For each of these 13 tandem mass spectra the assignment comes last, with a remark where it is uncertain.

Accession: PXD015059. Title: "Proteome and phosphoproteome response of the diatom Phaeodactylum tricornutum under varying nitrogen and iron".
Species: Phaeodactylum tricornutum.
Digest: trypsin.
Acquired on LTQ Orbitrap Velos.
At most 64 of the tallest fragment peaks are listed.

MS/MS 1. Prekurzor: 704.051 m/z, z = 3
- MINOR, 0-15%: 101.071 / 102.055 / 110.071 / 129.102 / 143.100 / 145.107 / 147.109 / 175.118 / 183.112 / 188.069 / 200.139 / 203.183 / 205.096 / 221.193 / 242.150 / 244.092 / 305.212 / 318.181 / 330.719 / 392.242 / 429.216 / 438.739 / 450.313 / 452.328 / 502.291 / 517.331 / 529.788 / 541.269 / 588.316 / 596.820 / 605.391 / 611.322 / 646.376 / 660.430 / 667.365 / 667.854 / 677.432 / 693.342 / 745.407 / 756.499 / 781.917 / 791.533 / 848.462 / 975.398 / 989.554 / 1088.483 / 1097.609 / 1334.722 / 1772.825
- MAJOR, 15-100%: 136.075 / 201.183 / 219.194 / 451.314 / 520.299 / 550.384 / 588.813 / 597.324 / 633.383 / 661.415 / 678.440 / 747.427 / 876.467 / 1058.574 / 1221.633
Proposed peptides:
1. (itraq8)-SQINELS(ph)YLQVK(itraq8) [very high]
Theoretical neutral mass: 2109.1332 Da
Share of listed intensity explained: 57%
Bond coverage: 10 of 11
Peaks accounted for: 451.31 is y1 | 550.38 is y2 | 678.44 is y3 | 791.53 is y4 | 392.24 is b1 | 520.30 is b2 | 633.38 is b3 | 747.43 is b4 | 876.47 is b5 | 989.55 is b6 | 660.43 is y3-H2O | 661.42 is y3-NH3 | 502.29 is b2-H2O | 1058.57 is b7-H3PO4 | 1221.63 is b8-H3PO4 | 1334.72 is b9-H3PO4 | 605.39 is a3 | 242.15 is int. QI | 244.09 is int. NE | 101.07 is imm. Q | 102.06 is imm. E | 136.08 is imm. Y | 305.21 is intact tag

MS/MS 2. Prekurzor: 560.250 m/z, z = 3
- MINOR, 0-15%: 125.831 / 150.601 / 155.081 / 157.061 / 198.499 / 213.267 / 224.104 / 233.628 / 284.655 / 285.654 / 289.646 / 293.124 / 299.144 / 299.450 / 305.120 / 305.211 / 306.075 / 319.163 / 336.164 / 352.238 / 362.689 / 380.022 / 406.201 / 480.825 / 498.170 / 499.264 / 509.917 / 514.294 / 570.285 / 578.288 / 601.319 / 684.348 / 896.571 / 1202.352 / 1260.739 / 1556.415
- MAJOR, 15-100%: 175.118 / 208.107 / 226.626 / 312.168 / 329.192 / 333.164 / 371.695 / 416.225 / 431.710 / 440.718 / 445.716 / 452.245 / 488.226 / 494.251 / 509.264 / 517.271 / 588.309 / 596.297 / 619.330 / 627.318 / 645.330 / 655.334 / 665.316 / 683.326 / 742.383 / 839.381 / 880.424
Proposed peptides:
1. (itraq8)-M(ox)GSSSS(ph)PGATSPGR [moderate]
2. (itraq8)-M(ox)GSS(ph)SSPGATSPGR [very low]
3. (itraq8)-M(ox)GSSS(ph)SPGATSPGR [very low]
Too few site-determining ions to place the modification firmly.
Peaks accounted for (top candidate): 175.12 is y1 | 329.19 is y3 | 416.23 is y4 | 517.27 is y5 | 588.31 is y6 | 645.33 is y7 | 742.38 is y8 | 371.70 is y8^2+ | 452.25 is b1 | 509.26 is b2 | 596.30 is b3 | 683.33 is b4 | 312.17 is y3-NH3 | 499.26 is y5-H2O | 285.65 is y6-H2O^2+ | 627.32 is y7-H2O | 362.69 is y8-H2O^2+ | 406.20 is y9-H3PO4^2+ | 578.29 is b3-H2O | 619.33 is b4-CH4SO | 665.32 is b4-H2O | 839.38 is b6-H3PO4 | 655.33 is a4 | 155.08 is int. PG | 305.21 is intact tag

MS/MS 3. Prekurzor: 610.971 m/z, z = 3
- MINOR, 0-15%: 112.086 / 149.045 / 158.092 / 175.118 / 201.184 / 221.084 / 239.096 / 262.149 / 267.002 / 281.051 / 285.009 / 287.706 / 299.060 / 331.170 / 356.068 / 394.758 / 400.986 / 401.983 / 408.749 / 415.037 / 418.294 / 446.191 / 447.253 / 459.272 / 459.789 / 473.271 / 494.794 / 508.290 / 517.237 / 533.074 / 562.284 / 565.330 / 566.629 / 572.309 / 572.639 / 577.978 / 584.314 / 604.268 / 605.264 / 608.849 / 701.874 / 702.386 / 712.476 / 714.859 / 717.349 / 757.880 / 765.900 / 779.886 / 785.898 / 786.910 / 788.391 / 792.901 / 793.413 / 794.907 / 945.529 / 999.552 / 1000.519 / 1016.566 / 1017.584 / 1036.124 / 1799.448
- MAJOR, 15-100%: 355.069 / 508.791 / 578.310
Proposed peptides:
1. (itraq8)-LRNQEAISADS(ph)SR [high]
2. (itraq8)-LRNQEAISADSS(ph)R [very low]
Too few site-determining ions to place the modification firmly.
Theoretical neutral mass: 1829.8940 Da
Share of listed intensity explained: 60%
Bond coverage: 10 of 12
Peaks accounted for (top candidate): 175.12 is y1 | 262.15 is y2 | 418.29 is b1 | 287.71 is b2^2+ | 408.75 is b4^2+ | 945.53 is b5 | 473.27 is b5^2+ | 1016.57 is b6 | 508.79 is b6^2+ | 565.33 is b7^2+ | 608.85 is b8^2+ | 701.87 is b10^2+ | 158.09 is y1-NH3 | 331.17 is y3-H3PO4 | 446.19 is y4-H3PO4 | 517.24 is y5-H3PO4 | 604.27 is y6-H3PO4 | 717.35 is y7-H3PO4 | 788.39 is y8-H3PO4 | 999.55 is b6-NH3 | 578.31 is p-H3PO4^3+ | 112.09 is imm. R-NH3

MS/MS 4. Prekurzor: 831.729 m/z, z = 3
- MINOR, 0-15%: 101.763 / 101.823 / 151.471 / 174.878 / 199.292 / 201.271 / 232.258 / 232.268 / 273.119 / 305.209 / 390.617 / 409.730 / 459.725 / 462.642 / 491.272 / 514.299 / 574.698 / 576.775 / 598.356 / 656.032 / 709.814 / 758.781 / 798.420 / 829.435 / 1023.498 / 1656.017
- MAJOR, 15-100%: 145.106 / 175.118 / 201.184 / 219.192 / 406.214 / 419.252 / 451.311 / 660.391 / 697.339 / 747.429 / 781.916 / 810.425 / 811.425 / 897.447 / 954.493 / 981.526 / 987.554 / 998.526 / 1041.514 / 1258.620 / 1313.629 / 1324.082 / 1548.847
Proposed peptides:
1. (itraq8)-NYDLSGSTGNTGLSGS(ph)M(ox)K(itraq8) [moderate]
2. (itraq8)-NYDLSGSTGNTGLS(ph)GSM(ox)K(itraq8) [very low]
Too few site-determining ions to place the modification firmly.
Peaks accounted for (top candidate): 451.31 is y1 | 598.36 is y2 | 419.25 is b1 | 697.34 is b3 | 810.43 is b4 | 897.45 is b5 | 954.49 is b6 | 1041.51 is b7 | 1313.63 is b10 | 811.43 is y5-H3PO4 | 406.21 is y5-H3PO4^2+ | 981.53 is y7-H3PO4 | 491.27 is y7-H3PO4^2+ | 1023.50 is b7-H2O | 273.12 is int. TGN | 305.21 is intact tag

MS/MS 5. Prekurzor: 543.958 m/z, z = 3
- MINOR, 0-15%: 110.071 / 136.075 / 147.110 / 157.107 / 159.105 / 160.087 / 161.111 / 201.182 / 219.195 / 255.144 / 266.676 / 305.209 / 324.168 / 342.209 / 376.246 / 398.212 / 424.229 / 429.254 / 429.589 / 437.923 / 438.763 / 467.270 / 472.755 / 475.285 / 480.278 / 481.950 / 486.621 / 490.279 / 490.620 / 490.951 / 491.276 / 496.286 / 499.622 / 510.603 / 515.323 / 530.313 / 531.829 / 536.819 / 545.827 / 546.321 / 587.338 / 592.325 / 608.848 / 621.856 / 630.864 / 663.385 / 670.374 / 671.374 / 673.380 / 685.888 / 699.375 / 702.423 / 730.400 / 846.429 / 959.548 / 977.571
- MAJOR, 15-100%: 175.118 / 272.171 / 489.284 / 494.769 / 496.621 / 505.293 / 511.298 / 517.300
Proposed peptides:
1. (itraq8)-ARVSASTLTS(ph)PR [high]
2. (itraq8)-ARVSASTLT(ph)SPR [very low]
Too few site-determining ions to place the modification firmly.
Theoretical neutral mass: 1628.8554 Da
Share of listed intensity explained: 37%
Bond coverage: 7 of 11
Peaks accounted for (top candidate): 175.12 is y1 | 272.17 is y2 | 376.25 is b1 | 266.68 is b2^2+ | 438.76 is b6^2+ | 977.57 is b7 | 489.28 is b7^2+ | 545.83 is b8^2+ | 157.11 is y1-H2O | 255.14 is y2-NH3 | 515.32 is b2-NH3 | 959.55 is b7-H2O | 480.28 is b7-H2O^2+ | 536.82 is b8-H2O^2+ | 587.34 is b9-H2O^2+ | 630.86 is b10-H3PO4^2+ | 511.30 is p-H3PO4^3+ | 305.21 is intact tag

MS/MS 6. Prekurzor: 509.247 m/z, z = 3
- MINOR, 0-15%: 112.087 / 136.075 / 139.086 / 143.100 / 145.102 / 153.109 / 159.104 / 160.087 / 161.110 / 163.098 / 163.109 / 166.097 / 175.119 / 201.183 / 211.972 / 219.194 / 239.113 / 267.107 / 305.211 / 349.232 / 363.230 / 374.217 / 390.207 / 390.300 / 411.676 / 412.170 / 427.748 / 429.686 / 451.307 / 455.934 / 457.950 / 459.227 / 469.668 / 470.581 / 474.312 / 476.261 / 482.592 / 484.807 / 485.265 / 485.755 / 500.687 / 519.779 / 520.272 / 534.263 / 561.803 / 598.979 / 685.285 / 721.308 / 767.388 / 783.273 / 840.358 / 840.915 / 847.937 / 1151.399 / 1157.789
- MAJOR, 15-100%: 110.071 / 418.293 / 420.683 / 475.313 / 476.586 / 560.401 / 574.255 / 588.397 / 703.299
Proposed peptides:
1. (itraq8)-LGIHEDS(ph)TNR [very high]
Theoretical neutral mass: 1524.7240 Da
Share of listed intensity explained: 73%
Bond coverage: 8 of 9
Peaks accounted for: 175.12 is y1 | 390.21 is y3 | 469.67 is y7^2+ | 418.29 is b1 | 475.31 is b2 | 588.40 is b3 | 363.23 is b4^2+ | 427.75 is b5^2+ | 485.27 is b6^2+ | 459.23 is y4-H3PO4 | 574.26 is y5-H3PO4 | 703.30 is y6-H3PO4 | 840.36 is y7-H3PO4 | 420.68 is y7-H3PO4^2+ | 476.26 is b6-H2O^2+ | 519.78 is b7-H3PO4^2+ | 390.30 is a1 | 560.40 is a3 | 476.59 is p-H3PO4^3+ | 239.11 is int. HE-CO | 267.11 is int. HE | 110.07 is imm. H | 112.09 is imm. R-NH3 | 305.21 is intact tag

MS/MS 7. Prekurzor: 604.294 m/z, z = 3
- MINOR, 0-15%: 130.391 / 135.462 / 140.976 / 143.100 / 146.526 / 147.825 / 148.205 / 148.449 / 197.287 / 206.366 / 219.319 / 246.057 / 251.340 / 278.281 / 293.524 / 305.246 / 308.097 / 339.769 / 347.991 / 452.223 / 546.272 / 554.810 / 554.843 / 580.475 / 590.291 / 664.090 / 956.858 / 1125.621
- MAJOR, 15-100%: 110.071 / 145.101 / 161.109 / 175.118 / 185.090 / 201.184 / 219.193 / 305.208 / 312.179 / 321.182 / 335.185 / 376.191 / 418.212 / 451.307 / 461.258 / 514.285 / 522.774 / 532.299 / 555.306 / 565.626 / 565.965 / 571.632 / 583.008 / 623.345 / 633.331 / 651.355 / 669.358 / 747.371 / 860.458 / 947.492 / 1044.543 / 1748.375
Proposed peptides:
1. (itraq8)-S(ph)SAHPSLNGSLGGSR [low]
2. (itraq8)-SS(ph)AHPSLNGSLGGSR [low]
Too few site-determining ions to place the modification firmly.
Peaks accounted for (top candidate): 175.12 is y1 | 376.19 is y4 | 633.33 is y7 | 747.37 is y8 | 860.46 is y9 | 947.49 is y10 | 1044.54 is y11 | 522.77 is y11^2+ | 461.26 is b2-H3PO4 | 532.30 is b3-H3PO4 | 669.36 is b4-H3PO4 | 335.19 is b4-H3PO4^2+ | 571.63 is p-H3PO4^3+ | 185.09 is int. PS | 110.07 is imm. H

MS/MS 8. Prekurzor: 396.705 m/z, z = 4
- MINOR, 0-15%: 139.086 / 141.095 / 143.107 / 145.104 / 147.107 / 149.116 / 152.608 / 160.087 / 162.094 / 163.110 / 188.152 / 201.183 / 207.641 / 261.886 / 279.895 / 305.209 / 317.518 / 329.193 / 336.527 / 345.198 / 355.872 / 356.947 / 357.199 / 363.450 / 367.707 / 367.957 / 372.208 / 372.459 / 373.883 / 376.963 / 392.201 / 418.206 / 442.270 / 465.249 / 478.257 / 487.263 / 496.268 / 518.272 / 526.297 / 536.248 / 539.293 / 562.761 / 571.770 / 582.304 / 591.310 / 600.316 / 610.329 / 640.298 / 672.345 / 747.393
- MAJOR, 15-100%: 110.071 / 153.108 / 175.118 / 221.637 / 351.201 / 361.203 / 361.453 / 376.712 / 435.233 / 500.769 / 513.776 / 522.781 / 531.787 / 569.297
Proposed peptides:
1. (itraq8)-HATRPTT(ph)PYR [high]
2. (itraq8)-HAT(ph)RPTTPYR [very low]
Too few site-determining ions to place the modification firmly.
Theoretical neutral mass: 1582.7924 Da
Share of listed intensity explained: 36%
Bond coverage: 4 of 9
Peaks accounted for (top candidate): 175.12 is y1 | 435.23 is y3 | 536.25 is y8^2+ | 571.77 is y9^2+ | 442.27 is b1 | 221.64 is b1^2+ | 418.21 is y3-NH3 | 518.27 is y4-H3PO4 | 487.26 is y8-H3PO4^2+ | 522.78 is y9-H3PO4^2+ | 562.76 is y9-H2O^2+ | 526.30 is b7-H3PO4^2+ | 372.21 is p-H3PO4^4+ | 392.20 is p-H2O^4+ | 329.19 is int. ATR | 110.07 is imm. H | 305.21 is intact tag | 372.46 is p-H3PO4^4+ isotope

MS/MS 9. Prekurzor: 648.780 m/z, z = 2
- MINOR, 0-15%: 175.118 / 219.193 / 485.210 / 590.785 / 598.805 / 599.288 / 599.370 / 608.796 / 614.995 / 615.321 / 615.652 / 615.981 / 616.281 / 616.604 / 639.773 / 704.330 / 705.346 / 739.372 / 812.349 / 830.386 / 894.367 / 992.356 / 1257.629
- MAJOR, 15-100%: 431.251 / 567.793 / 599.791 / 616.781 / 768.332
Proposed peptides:
1. (itraq8)-GS(ph)PGEYM(ox)R [high]
Theoretical neutral mass: 1295.5524 Da
Share of listed intensity explained: 73%
Bond coverage: 3 of 7
Peaks accounted for: 175.12 is y1 | 485.21 is y3 | 768.33 is y6 | 812.35 is b5 | 431.25 is b2-H3PO4 | 599.79 is p-H3PO4^2+ | 616.78 is p-CH4SO^2+ | 639.77 is p-H2O^2+

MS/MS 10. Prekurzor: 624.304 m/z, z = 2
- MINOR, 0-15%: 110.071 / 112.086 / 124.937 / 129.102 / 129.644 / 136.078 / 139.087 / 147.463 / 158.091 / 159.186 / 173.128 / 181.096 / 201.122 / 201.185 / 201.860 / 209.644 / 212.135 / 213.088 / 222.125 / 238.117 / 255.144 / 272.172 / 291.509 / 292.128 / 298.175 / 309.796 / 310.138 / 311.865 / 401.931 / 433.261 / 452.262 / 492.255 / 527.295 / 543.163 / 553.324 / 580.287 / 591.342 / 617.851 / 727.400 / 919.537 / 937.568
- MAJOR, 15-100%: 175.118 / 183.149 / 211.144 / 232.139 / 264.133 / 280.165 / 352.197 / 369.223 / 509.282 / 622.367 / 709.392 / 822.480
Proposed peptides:
1. (ac)-STPLSIGT(ph)PPR [very high]
Theoretical neutral mass: 1246.5959 Da
Share of listed intensity explained: 69%
Bond coverage: 3 of 10
Peaks accounted for: 175.12 is y1 | 272.17 is y2 | 369.22 is y3 | 158.09 is y1-NH3 | 255.14 is y2-NH3 | 352.20 is y3-NH3 | 452.26 is y4-H3PO4 | 509.28 is y5-H3PO4 | 622.37 is y6-H3PO4 | 709.39 is y7-H3PO4 | 822.48 is y8-H3PO4 | 919.54 is y9-H3PO4 | 213.09 is b2-H2O | 310.14 is b3-H2O | 173.13 is int. LS-CO | 183.15 is int. PL-CO | 201.12 is int. LS | 211.14 is int. PL | 280.17 is int. PLS-H2O | 298.18 is int. PLS | 112.09 is imm. R-NH3

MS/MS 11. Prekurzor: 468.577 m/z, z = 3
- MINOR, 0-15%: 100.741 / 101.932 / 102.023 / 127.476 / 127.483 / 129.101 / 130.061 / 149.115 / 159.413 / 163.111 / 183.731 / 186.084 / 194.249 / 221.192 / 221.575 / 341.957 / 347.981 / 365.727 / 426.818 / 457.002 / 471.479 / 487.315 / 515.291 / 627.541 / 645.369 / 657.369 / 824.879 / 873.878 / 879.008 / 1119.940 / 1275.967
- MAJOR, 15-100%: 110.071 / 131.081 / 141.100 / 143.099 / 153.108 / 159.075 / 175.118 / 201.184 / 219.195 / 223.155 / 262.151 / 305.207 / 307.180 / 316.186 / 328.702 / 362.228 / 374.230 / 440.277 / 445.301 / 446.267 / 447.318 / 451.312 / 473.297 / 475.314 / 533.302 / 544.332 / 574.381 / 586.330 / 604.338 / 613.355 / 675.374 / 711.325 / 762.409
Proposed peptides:
1. (itraq8)-S(ph)VASAASALSR [very high]
Theoretical neutral mass: 1402.7124 Da
Share of listed intensity explained: 36%
Bond coverage: 7 of 10
Peaks accounted for: 175.12 is y1 | 262.15 is y2 | 446.27 is y4 | 533.30 is y5 | 604.34 is y6 | 675.37 is y7 | 762.41 is y8 | 515.29 is y5-H2O | 586.33 is y6-H2O | 657.37 is y7-H2O | 473.30 is b2-H3PO4 | 544.33 is b3-H3PO4

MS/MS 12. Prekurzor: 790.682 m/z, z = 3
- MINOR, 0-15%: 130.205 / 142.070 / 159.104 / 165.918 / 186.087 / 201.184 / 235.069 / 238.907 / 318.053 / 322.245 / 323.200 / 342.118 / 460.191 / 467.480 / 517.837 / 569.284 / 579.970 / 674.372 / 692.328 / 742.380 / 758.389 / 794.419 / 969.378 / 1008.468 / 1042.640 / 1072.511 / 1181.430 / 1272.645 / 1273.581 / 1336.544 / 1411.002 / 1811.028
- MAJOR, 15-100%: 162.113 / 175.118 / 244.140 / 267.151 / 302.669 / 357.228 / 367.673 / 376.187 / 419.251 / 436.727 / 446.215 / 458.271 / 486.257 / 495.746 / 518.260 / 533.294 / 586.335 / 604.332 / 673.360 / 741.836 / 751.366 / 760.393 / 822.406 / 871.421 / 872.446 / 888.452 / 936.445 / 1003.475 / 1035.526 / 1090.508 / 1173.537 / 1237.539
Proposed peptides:
1. (itraq8)-NNAM(ox)ANVM(ox)SDQSSQTLS(ph)R [very high]
Theoretical neutral mass: 2369.0295 Da
Share of listed intensity explained: 54%
Bond coverage: 9 of 17
Peaks accounted for: 175.12 is y1 | 342.12 is y2 | 419.25 is b1 | 533.29 is b2 | 604.33 is b3 | 751.37 is b4 | 822.41 is b5 | 936.45 is b6 | 1035.53 is b7 | 244.14 is y2-H3PO4 | 357.23 is y3-H3PO4 | 458.27 is y4-H3PO4 | 586.34 is y5-H3PO4 | 673.36 is y6-H3PO4 | 760.39 is y7-H3PO4 | 888.45 is y8-H3PO4 | 1003.48 is y9-H3PO4 | 1090.51 is y10-H3PO4 | 1237.54 is y11-H3PO4 | 872.45 is b6-CH4SO | 186.09 is int. NA

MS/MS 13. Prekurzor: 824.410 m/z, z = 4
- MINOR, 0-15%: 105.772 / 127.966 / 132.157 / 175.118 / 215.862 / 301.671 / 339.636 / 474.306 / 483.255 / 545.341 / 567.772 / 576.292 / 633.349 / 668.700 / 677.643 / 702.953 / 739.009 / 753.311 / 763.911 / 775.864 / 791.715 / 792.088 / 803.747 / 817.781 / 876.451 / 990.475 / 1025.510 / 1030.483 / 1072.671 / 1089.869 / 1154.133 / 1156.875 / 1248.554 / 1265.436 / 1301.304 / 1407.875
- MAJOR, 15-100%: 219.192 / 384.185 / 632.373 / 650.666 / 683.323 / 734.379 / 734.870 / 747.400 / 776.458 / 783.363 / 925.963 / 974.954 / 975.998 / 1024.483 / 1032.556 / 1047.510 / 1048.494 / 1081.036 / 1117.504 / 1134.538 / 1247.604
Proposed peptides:
1. (itraq8)-S(ph)DSESENK(itraq8)PTANVISGNEDSASLVR [moderate]
2. (itraq8)-SDS(ph)ESENK(itraq8)PTANVISGNEDSASLVR [very low]
Too few site-determining ions to place the modification firmly.
Peaks accounted for (top candidate): 175.12 is y1 | 474.31 is y4 | 545.34 is y5 | 632.37 is y6 | 747.40 is y7 | 876.45 is y8 | 990.48 is y9 | 1047.51 is y10 | 1134.54 is y11 | 567.77 is y11^2+ | 1247.60 is y12 | 783.36 is b8^2+ | 974.95 is b12^2+ | 1024.48 is b13^2+ | 1081.04 is b14^2+ | 1030.48 is y10-NH3 | 1117.50 is y11-NH3 | 576.29 is b3-H3PO4 | 734.38 is b8-H3PO4^2+ | 925.96 is b12-H3PO4^2+ | 384.19 is int. PTAN | 483.26 is int. PTANV